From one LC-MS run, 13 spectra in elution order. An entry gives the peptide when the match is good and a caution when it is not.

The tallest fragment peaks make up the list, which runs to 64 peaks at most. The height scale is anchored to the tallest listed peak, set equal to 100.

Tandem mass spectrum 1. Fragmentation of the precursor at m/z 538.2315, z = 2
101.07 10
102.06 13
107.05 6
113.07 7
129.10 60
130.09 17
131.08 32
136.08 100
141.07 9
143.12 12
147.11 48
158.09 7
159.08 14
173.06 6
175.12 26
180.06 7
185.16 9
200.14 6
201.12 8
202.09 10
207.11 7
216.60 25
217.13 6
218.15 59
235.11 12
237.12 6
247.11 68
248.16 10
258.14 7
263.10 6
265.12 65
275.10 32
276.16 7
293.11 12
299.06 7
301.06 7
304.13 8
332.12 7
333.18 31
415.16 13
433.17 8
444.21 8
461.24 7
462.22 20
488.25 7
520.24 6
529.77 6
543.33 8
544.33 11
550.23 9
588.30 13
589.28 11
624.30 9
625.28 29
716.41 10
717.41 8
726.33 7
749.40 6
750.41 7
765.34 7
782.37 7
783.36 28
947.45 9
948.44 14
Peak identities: 102.06 = a1, 129.10 = y1-H2O, 130.09 = y1-NH3, 131.08 = int GT-CO, 136.08 = Y immonium, 141.07 = int GT-H2O, 147.11 = y1, 159.08 = int GT, 200.14 = y2-H2O, 201.12 = y2-NH3, 218.15 = y2, 265.12 = a2, 275.10 = b2-H2O, 293.11 = b2, 332.12 = b3-H2O, 333.18 = y3, 433.17 = b4-H2O, 444.21 = y4-H2O, 462.22 = y4, 625.28 = y5, 726.33 = y6, 765.34 = y7-H2O, 783.36 = y7
First choice: EYGTYEN[Deamidated]AK, high
Modifications: deamidation on N7
Mass error: -2.0 ppm
Measured neutral mass: 1074.448 Da
Order not shown by the fragments: E1-Y2

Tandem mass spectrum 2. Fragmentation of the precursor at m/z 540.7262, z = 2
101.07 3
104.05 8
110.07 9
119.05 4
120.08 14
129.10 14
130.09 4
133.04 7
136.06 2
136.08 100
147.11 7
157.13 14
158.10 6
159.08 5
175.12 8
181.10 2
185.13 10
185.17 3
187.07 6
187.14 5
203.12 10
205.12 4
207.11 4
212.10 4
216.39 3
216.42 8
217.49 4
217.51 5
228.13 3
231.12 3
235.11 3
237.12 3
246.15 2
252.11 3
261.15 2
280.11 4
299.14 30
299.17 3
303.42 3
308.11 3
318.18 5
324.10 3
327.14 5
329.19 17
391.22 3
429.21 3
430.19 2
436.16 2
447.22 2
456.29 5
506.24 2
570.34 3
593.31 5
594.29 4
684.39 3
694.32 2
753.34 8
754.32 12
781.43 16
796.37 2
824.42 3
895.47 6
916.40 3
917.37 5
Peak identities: 120.08 = F immonium, 129.10 = y1-H2O, 130.09 = y1-NH3, 133.04 = C(cam) immonium, 136.08 = Y immonium, 147.11 = y1, 159.08 = int Q[Deamidated]G-CO, 187.07 = int Q[Deamidated]G, 261.15 = y2, 280.11 = int C[Carbamidomethyl]F-CO, 299.14 = a2, 308.11 = int C[Carbamidomethyl]F, 318.18 = y3, 324.10 = int YC[Carbamidomethyl], 327.14 = b2, 429.21 = y4-H2O, 430.19 = y4-NH3, 447.22 = y4, 594.29 = y5, 754.32 = y6, 917.37 = y7
First choice: YYC[Carbamidomethyl]FQ[Deamidated]GNK, fairly high
Modifications: carbamidomethylation on C3 and deamidation on Q5
Mass error: -0.4 ppm
Measured neutral mass: 1079.438 Da
Order not shown by the fragments: none

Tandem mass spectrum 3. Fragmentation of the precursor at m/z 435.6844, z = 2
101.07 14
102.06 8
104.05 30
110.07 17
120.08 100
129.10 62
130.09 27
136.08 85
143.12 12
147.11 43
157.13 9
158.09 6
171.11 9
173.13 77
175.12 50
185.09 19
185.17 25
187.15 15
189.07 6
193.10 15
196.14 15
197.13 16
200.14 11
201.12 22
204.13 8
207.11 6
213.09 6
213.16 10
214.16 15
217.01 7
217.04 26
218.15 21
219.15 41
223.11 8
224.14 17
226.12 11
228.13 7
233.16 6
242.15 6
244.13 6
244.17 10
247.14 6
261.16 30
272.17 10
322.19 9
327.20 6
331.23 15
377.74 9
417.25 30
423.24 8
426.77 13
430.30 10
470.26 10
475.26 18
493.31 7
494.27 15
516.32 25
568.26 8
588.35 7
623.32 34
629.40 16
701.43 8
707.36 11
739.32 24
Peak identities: 104.05 = M immonium, 120.08 = F immonium, 158.09 = y1-NH3, 175.12 = y1, 189.07 = b2, 568.26 = y4, 739.32 = y6
First choice: MGNFMDR, low
Measured neutral mass: 869.354 Da

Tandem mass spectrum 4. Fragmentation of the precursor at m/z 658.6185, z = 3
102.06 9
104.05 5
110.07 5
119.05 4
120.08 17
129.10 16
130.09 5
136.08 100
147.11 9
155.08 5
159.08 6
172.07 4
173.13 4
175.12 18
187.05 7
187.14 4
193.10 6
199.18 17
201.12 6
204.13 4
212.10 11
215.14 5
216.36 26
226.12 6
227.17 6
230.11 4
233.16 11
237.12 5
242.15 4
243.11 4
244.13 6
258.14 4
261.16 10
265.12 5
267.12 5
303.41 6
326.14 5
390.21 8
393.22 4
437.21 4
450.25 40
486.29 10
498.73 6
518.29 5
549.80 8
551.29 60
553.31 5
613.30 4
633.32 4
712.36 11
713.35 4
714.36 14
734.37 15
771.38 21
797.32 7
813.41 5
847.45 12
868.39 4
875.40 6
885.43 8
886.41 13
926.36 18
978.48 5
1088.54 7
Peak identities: 102.06 = E immonium, 120.08 = F immonium, 136.08 = Y immonium, 159.08 = int TG, 172.07 = int NG, 175.12 = y1, 212.10 = int TGA-H2O, 230.11 = int TGA, 237.12 = int YT-CO, 258.14 = int KE, 265.12 = int YT, 393.22 = y3, 437.21 = int PN[Ammonia-loss]NK, 450.25 = y4, 551.29 = y5, 714.36 = y6, 771.38 = y7, 797.32 = b7, 868.39 = y8-NH3, 885.43 = y8, 926.36 = b8
First choice: C[Carbamidomethyl]APN[Ammonia-loss]NKEEYNGYTGAFR, very low; or C[Carbamidomethyl]APNN[Ammonia-loss]KEEYNGYTGAFR, very low
Too few site-determining ions to place the modification firmly.
Measured neutral mass: 1972.834 Da

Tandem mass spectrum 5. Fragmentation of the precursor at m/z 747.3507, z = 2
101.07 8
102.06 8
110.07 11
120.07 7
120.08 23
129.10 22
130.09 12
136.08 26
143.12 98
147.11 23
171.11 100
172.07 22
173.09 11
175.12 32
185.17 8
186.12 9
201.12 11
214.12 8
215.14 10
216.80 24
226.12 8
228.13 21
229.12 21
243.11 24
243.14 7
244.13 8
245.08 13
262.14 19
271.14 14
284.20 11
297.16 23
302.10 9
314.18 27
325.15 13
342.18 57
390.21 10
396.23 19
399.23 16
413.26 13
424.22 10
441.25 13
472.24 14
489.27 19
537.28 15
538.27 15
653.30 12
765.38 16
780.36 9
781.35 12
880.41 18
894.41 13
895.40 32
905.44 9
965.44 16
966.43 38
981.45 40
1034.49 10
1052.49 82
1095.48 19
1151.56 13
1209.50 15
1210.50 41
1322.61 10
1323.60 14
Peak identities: 101.07 = Q immonium, 102.06 = E immonium, 120.08 = F immonium, 143.12 = a2, 171.11 = b2, 175.12 = y1, 284.20 = b3, 399.23 = b4, 538.27 = y4, 653.30 = y5, 781.35 = y6, 895.40 = y7, 966.43 = y8, 1095.48 = y9, 1210.50 = y10, 1323.60 = y11
First choice: GLIDEANQDFTN[Deamidated]R, low; or GLIDEAN[Deamidated]QDFTNR, very low
Too few site-determining ions to place the modification firmly.
Protein: Fibrinogen alpha chain (Fga, E9PV24)
Measured neutral mass: 1492.687 Da

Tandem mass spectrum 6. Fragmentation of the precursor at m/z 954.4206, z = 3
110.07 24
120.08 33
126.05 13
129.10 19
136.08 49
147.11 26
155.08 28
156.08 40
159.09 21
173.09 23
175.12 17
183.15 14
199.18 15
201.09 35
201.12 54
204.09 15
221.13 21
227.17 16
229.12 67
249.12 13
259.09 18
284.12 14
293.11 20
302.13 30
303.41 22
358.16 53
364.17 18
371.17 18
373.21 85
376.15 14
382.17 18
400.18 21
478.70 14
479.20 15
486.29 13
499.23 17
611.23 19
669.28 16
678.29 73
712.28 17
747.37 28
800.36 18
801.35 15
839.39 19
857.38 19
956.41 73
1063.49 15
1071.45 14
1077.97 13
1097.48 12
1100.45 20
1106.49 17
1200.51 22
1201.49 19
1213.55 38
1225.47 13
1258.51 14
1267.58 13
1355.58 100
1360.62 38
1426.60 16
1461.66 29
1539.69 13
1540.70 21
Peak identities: 110.07 = H immonium, 120.08 = F immonium, 136.08 = Y immonium, 155.08 = int GP, 156.08 = y1, 201.12 = a2, 221.13 = int FT-CO, 229.12 = b2, 249.12 = int FT, 259.09 = int EE, 284.12 = int EGP, 293.11 = int EY, 358.16 = b3, 364.17 = y3, 478.70 = y8(2+), 479.20 = y8(2+) 13C, 611.23 = y5, 669.28 = y13-H2O(2+), 678.29 = y13(2+), 712.28 = y6, 956.41 = y8, 1077.97 = y21(2+), 1097.48 = y22-H2O(2+), 1100.45 = y10, 1106.49 = y22(2+), 1201.49 = y11, 1225.47 = b11, 1258.51 = y12, 1355.58 = y13, 1426.60 = y14, 1539.69 = y15, 1540.70 = y15 13C
First choice: VEEYEGPGFC[Carbamidomethyl]GPLAPGTGSPFTSC[Carbamidomethyl]HAH, high
Modifications: carbamidomethylation on C10 and carbamidomethylation on C24
Mass error: +6.2 ppm
Protein: Mucin-2 (Fcgbp, E9Q9C6)
Measured neutral mass: 2860.240 Da
Order not shown by the fragments: V1-E2, Y4-E5, P7-G11, G18-S19, P20-F21, S23-C24, H25-A26

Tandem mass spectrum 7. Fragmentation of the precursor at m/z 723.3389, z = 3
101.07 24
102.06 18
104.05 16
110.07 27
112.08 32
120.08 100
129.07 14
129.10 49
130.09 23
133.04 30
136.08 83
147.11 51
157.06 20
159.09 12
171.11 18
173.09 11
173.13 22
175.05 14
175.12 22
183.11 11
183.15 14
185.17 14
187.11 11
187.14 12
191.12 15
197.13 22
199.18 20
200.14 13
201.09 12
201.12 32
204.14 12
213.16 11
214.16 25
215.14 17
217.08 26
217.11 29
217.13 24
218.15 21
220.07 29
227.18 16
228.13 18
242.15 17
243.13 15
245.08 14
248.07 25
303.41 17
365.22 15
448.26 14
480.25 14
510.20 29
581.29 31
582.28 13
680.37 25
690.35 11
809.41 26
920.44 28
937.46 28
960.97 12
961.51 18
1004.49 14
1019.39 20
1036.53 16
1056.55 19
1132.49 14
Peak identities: 101.07 = Q immonium, 102.06 = E immonium, 110.07 = H immonium, 120.08 = F immonium, 129.10 = y1-H2O, 130.09 = y1-NH3, 133.04 = a1, 136.08 = Y immonium, 147.11 = y1, 183.11 = y3(2+), 185.17 = int LV-CO, 200.14 = y2-H2O, 201.12 = y2-NH3, 213.16 = int LV, 217.08 = int TD, 218.15 = y2, 220.07 = a2, 228.13 = int AK[Formyl], 245.08 = int DE, 248.07 = b2, 365.22 = y3, 480.25 = y4, 510.20 = b8(2+), 581.29 = y5, 680.37 = y6, 809.41 = y7, 920.44 = y8-NH3, 937.46 = y8, 960.97 = y16(2+), 1004.49 = y17(2+), 1019.39 = b8, 1036.53 = y9, 1132.49 = b9
First choice: C[Carbamidomethyl]SYDEHAK[Formyl]LVQEVTDFAK, fairly high
Modifications: carbamidomethylation on C1 and formylation on K8
Mass error: +2.6 ppm
Protein: Albumin (Alb, P07724)
Measured neutral mass: 2166.995 Da
Order not shown by the fragments: Y3-K8

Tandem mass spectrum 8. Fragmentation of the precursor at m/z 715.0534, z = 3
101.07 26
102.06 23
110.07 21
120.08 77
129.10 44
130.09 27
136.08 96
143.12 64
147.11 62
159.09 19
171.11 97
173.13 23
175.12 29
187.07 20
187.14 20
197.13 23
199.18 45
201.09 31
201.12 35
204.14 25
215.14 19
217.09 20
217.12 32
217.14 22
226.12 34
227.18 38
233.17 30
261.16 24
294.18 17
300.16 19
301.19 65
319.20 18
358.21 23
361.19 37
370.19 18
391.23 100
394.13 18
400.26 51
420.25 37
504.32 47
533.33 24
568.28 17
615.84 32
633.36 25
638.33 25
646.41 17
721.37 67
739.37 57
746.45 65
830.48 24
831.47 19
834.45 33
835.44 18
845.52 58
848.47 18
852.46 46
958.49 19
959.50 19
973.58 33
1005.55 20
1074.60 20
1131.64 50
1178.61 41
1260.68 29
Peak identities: 101.07 = Q immonium, 110.07 = H immonium, 129.10 = y1-H2O, 130.09 = y1-NH3, 147.11 = y1, 159.09 = W immonium, 201.12 = y2-NH3, 301.19 = y3-H2O, 319.20 = y3, 361.19 = b8-H2O(2+), 370.19 = b8(2+), 420.25 = y4, 533.33 = y5, 638.33 = b7, 646.41 = y6, 721.37 = b8-H2O, 739.37 = b8, 830.48 = y7-H2O, 831.47 = y7-NH3, 834.45 = b9-H2O, 852.46 = b9, 1178.61 = y10
First choice: HGLTTGATLISDQW[Oxidation]LLTTAK, low
Measured neutral mass: 2142.138 Da

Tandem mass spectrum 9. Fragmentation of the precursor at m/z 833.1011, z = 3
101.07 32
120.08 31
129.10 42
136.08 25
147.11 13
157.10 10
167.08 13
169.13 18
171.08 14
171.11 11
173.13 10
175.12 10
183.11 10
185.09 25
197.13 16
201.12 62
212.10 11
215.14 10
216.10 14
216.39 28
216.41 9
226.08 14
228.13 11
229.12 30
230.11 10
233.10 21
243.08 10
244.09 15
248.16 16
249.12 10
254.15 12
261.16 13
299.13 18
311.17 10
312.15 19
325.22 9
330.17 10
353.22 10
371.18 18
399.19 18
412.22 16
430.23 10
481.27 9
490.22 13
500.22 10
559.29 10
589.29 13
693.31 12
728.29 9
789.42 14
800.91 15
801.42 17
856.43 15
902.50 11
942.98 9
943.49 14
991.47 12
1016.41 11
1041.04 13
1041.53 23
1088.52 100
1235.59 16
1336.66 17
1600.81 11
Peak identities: 101.07 = Q immonium, 120.08 = F immonium, 129.10 = y1-H2O, 147.11 = y1, 201.12 = a2, 229.12 = b2, 248.16 = y2, 254.15 = int PVG, 312.15 = b3-H2O, 330.17 = b3, 353.22 = int PVGV, 399.19 = b4-H2O, 481.27 = int PVGVQ, 800.91 = b15(2+), 801.42 = b15(2+) 13C, 856.43 = y15-NH3(2+), 942.98 = y17(2+), 943.49 = y17(2+) 13C, 1041.04 = y19(2+), 1600.81 = b15
First choice: N[Deamidated]LTSPVGVQPILNEHTFC[Carbamidomethyl]AGLTK, fairly high
Modifications: deamidation on N1 and carbamidomethylation on C18
Mass error: +5.3 ppm
Protein: Haptoglobin (Hp, Q61646)
Measured neutral mass: 2496.281 Da
Order not shown by the fragments: N1-L2, P5-V6, G7-H15, T16-L21

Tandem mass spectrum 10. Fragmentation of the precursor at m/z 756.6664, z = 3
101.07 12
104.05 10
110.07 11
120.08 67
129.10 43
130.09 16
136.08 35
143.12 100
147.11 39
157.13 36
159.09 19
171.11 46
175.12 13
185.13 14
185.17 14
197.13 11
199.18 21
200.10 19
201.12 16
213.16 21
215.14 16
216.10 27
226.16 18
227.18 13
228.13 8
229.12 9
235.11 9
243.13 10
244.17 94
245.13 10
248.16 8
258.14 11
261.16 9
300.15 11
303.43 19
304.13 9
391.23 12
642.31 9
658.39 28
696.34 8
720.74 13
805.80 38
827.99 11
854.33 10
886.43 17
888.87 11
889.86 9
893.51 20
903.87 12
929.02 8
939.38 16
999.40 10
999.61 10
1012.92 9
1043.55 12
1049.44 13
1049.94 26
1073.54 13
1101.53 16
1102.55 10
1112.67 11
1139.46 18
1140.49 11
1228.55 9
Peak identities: 120.08 = F immonium, 129.10 = y1-H2O, 130.09 = y1-NH3, 143.12 = a2, 147.11 = y1, 171.11 = b2, 226.16 = y2-H2O, 244.17 = y2, 258.14 = b3, 391.23 = y3, 658.39 = y6, 888.87 = y16(2+), 1049.44 = y19(2+), 1049.94 = y19(2+) 13C
First choice: AVSSFFSGSC[Carbamidomethyl]VPC[Carbamidomethyl]ADPVAFPK plus a calcium ion in place of two protons (+37.947 Da), site not determined, low
Measured neutral mass: 2266.977 Da

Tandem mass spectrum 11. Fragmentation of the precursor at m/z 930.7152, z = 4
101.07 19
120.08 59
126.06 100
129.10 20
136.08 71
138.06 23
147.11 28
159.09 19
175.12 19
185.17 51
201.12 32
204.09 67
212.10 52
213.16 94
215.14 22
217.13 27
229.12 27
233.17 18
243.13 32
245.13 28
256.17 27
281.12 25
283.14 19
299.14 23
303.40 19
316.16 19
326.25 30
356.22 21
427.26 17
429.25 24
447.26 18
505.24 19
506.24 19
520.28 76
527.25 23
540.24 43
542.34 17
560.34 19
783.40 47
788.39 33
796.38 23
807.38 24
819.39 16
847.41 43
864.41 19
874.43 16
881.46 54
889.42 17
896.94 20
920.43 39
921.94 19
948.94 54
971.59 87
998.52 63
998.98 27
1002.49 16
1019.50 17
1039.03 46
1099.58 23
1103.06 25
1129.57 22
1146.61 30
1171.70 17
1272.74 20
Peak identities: 101.07 = Q immonium, 120.08 = F immonium, 129.10 = y1-H2O, 147.11 = y1, 185.17 = a2, 213.16 = b2, 256.17 = int VVG, 281.12 = int PNS-H2O, 283.14 = int PNA, 299.14 = int PNS, 326.25 = b3, 427.26 = int VEVV, 520.28 = y4, 527.25 = int PNSVE, 540.24 = int PNAEQ, 542.34 = b5-H2O, 560.34 = b5, 874.43 = y22(3+), 920.43 = y14(2+), 948.94 = y15(2+), 1019.50 = y8, 1099.58 = b10
First choice: VLLSFPNAEQPNSVEVVGPN[HexNAc]GTTFHSFQPFEK, very low; or VLLSFPNAEQPN[HexNAc]SVEVVGPNGTTFHSFQPFEK, very low
Too few site-determining ions to place the modification firmly.
Measured neutral mass: 3718.832 Da

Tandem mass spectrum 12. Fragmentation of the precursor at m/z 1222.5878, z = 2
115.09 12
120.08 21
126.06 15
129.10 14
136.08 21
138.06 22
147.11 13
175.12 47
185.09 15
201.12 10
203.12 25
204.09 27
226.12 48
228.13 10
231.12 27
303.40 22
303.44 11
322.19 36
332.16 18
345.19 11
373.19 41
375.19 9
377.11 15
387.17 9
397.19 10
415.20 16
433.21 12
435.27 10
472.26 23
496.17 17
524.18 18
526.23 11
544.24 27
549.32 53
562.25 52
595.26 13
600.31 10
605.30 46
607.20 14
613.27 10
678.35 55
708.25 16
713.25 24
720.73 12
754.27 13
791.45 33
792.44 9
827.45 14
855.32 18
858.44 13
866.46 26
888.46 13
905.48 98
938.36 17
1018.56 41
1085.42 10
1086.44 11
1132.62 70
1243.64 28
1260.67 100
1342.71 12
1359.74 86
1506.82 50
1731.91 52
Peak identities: 120.08 = F immonium, 175.12 = y1, 201.12 = int VT, 203.12 = a2, 226.12 = int PQ, 228.13 = int VQ, 231.12 = b2, 322.19 = y2, 332.16 = b3, 373.19 = int PQF, 377.11 = int C[Trioxidation]PQ, 415.20 = b4-H2O, 433.21 = b4, 435.27 = y3, 472.26 = int PQFV, 524.18 = int C[Trioxidation]PQF, 544.24 = b5-H2O, 549.32 = y4, 562.25 = b5, 600.31 = int PQFVQ, 678.35 = y5, 713.25 = b6, 791.45 = y6, 866.46 = y14(2+), 888.46 = y7-NH3, 905.48 = y7, 938.36 = b8, 1018.56 = y8, 1085.42 = b9, 1132.62 = y9, 1243.64 = y10-NH3, 1260.67 = y10, 1342.71 = y11-NH3, 1359.74 = y11, 1506.82 = y12, 1731.91 = y14
First choice: MVTTEC[Trioxidation]PQFVQNINIENLFR, fairly high
Modifications: trioxidation on C6
Mass error: +4.0 ppm
Protein: Protein S100-A8 (S100a8, P27005)
Measured neutral mass: 2443.161 Da
Order not shown by the fragments: M1-V2, P7-Q8

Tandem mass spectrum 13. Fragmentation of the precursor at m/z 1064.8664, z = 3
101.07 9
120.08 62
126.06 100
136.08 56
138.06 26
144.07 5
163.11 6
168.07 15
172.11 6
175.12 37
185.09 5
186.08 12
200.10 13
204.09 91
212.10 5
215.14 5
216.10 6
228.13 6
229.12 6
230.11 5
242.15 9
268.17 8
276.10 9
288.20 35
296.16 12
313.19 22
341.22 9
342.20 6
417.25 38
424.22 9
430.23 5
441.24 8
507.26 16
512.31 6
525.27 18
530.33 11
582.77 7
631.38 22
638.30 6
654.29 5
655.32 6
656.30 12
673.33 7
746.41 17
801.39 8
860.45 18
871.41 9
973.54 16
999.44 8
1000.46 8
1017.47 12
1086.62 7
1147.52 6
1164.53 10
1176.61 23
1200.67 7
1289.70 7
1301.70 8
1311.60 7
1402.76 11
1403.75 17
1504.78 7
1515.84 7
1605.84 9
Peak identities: 101.07 = a1, 120.08 = F immonium, 136.08 = Y immonium, 172.11 = a2, 175.12 = y1, 200.10 = b2, 212.10 = int QT-H2O, 215.14 = int LT, 216.10 = int QS, 228.13 = int IN, 230.11 = int QT, 242.15 = int IQ, 288.20 = y2, 296.16 = b3-NH3, 313.19 = b3, 341.22 = int LIN, 417.25 = y3, 424.22 = b4-NH3, 441.24 = b4, 525.27 = b5-NH3, 530.33 = y4, 631.38 = y5, 655.32 = b6-H2O, 656.30 = b6-NH3, 673.33 = b6, 746.41 = y6, 801.39 = b7, 860.45 = y7, 871.41 = b8-NH3, 973.54 = y8, 1017.47 = b9, 1086.62 = y9, 1147.52 = b10-NH3, 1164.53 = b10, 1311.60 = b11, 1403.75 = y10, 1504.78 = y11, 1605.84 = y12
First choice: QAIQTMQSEFFYLTTN[HexNAc]LINDTIELR, medium
Measured neutral mass: 3191.577 Da

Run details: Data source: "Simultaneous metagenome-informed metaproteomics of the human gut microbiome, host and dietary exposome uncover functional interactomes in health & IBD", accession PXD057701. Organisms in this study: Homo sapiens and Mus musculus. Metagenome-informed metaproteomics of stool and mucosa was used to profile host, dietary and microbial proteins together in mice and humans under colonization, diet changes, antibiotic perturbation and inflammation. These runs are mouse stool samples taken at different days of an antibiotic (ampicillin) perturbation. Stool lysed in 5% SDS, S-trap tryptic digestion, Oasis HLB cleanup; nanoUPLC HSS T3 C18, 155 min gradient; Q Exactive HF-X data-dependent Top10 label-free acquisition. The peptides come from proteins digested with trypsin. Fragmentation | HCD.